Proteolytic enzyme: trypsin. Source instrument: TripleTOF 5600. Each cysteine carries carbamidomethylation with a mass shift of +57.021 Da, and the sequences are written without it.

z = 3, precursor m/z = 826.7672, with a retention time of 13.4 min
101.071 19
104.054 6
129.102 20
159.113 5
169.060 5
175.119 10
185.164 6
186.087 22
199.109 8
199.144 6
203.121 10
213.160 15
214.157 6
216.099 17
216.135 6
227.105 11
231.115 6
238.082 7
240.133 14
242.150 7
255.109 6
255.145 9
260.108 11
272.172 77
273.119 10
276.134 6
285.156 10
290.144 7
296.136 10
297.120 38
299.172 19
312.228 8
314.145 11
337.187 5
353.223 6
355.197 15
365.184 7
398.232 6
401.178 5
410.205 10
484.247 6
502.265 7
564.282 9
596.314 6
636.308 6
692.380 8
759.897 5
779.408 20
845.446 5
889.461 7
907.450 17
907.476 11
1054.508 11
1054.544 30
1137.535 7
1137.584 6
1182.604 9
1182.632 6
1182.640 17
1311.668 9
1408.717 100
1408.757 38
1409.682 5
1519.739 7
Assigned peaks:
* 101.071 = immonium Q
* 104.054 = immonium M
* 159.113 = a2
* 175.119 = y1
* 255.109 = internal SQG-18
* 255.145 = y2-17
* 272.172 = y2
* 273.119 = internal SQG
* 299.172 = internal GQL
* 312.228 = internal LVV
* 314.145 = internal QGQ
* 337.187 = internal PEK-18
* 355.197 = internal PEK
* 401.178 = internal SQGQ
* 502.265 = internal PEKF
* 564.282 = y4
* 596.314 = b6-17
* 692.380 = y5
* 759.897 = y12-18^2
* 779.408 = y6
* 889.461 = y7-18
* 907.476 = y7
* 1054.544 = y8
* 1137.584 = y19-18^2
* 1182.632 = y9
* 1311.668 = y10
* 1408.717 = y11
* 1519.739 = y12-17
Best match: VSQGQLVVMQPEKFQSKYEPR
Confidence: 0.99
Lower-ranked matches: none in contention
Mods: none | Chemical formula: C110H176N30O33S | Calculated mass: 2477.2737 Da | Precursor mass error: +2.5 ppm | Intensity explained: 52% | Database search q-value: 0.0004 | Stretches of unproven order: V1-Q10, Y18-E19